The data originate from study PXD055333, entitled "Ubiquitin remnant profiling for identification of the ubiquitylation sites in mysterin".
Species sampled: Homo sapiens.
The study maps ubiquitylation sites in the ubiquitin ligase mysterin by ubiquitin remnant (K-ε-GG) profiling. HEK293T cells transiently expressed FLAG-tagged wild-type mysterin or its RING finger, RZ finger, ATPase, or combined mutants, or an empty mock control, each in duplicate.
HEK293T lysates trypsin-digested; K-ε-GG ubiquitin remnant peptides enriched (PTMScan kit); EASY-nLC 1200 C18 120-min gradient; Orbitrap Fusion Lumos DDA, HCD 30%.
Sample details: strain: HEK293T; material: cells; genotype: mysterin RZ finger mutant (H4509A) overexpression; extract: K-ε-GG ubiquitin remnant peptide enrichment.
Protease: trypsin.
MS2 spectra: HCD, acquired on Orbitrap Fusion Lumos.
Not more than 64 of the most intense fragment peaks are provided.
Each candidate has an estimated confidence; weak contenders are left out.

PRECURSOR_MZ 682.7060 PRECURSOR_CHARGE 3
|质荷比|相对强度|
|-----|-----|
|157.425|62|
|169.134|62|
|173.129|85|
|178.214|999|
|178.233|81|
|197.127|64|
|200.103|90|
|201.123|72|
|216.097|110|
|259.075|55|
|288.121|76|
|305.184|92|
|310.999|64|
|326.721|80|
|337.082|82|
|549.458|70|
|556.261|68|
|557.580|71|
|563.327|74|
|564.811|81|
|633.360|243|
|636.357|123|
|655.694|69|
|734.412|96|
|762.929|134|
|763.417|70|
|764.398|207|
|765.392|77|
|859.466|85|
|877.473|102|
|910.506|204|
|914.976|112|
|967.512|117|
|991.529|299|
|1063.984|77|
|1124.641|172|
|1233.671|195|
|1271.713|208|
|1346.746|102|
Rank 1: ISQATAQIK[GG]NLMSQLGTK 99%
Mods: a diglycine remnant of ubiquitin on K9
Explained intensity: 31%
Bonds covered: 9 of 17
Observed mass: 2045.096 Da
Residues the ladder does not order: I1-S2, A4-Q7, S13-L15, G16-K18
Annotated peaks:
173.13 → a2
201.12 → b2
305.18 → y3
633.36 → y6
764.40 → y7
859.47 → y15 2+
877.47 → y8
914.98 → y16-NH3 2+
991.53 → y9
1233.67 → y10
1346.75 → y11